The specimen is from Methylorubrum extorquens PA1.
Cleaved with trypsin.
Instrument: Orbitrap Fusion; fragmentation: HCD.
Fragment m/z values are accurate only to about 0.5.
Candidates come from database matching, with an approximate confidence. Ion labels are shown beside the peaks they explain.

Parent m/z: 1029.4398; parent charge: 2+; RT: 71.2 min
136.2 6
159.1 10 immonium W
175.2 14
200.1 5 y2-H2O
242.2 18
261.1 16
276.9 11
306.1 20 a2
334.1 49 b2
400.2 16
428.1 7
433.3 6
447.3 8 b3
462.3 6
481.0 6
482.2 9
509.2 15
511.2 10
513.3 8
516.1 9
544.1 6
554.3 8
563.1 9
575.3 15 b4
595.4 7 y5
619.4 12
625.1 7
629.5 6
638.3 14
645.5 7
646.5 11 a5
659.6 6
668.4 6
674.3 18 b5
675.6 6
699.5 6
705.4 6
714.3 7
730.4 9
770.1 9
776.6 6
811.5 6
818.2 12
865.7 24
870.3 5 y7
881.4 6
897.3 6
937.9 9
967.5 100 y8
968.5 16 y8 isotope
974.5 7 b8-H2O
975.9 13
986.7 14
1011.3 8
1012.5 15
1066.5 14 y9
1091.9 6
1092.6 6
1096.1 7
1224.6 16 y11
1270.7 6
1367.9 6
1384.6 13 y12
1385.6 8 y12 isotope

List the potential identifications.
FWIQVC[Carbamidomethyl]GTVPC[Carbamidomethyl]DC[Carbamidomethyl]C[Carbamidomethyl]GAK (confidence 0.99)

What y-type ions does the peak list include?
y5, y7, y8, y9, y11 and y12.

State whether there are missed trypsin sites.
None were missed.

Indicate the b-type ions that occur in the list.
b2, b3, b4 and b5.